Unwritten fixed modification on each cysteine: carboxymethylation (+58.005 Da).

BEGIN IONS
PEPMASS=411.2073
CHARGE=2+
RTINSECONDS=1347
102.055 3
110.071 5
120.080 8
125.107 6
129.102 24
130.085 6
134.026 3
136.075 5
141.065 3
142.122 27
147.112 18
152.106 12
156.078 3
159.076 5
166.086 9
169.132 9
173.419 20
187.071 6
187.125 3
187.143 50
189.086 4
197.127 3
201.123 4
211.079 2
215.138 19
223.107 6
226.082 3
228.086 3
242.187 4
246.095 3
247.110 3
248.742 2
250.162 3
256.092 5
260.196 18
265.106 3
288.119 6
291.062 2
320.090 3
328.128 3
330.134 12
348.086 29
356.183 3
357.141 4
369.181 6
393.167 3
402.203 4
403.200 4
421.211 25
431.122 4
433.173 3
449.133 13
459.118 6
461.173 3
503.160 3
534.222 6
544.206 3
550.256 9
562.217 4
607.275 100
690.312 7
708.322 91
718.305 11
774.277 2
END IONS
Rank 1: LTGECLK [0.99]
Calculated mass: 820.4001 Da; Backbone bonds with an ion: 6 of 6; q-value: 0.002; From protein: Laminin subunit gamma-1 (LAMC1, P11047); Order not shown by the fragments: none
Ions assigned: y_1 147.112, y_2 260.196, y_3 421.211, y_4 550.256, y_5 607.275, y_6 708.322, b_2 215.138, b_5 562.217, y_1-H2O 129.102, y_1-NH3 130.085, y_2-H2O 242.187, y_3-H2O 403.200, y_6-H2O 690.312, b_2-H2O 197.127, b_5-H2O 544.206, a_2 187.143, a_5 534.222, precursor-H2O++ 402.203, int(TG-H2O) 141.065, int(TG) 159.076, int(GE) 187.071, int(TGE) 288.119, int(EC) 291.062, int(GEC) 348.086, int(TGEC) 449.133, E immonium 102.055

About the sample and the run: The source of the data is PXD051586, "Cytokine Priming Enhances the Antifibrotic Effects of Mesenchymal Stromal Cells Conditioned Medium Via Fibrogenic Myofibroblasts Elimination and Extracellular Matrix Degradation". The biological material was derived from Homo sapiens. The sample: strain: adipose-derived mesenchymal stromal cells; material: conditioned medium; treatment: none (resting); extract: proteins retained on 3 kDa filter. The digesting enzyme was trypsin. The instrument in this experiment was Orbitrap Fusion.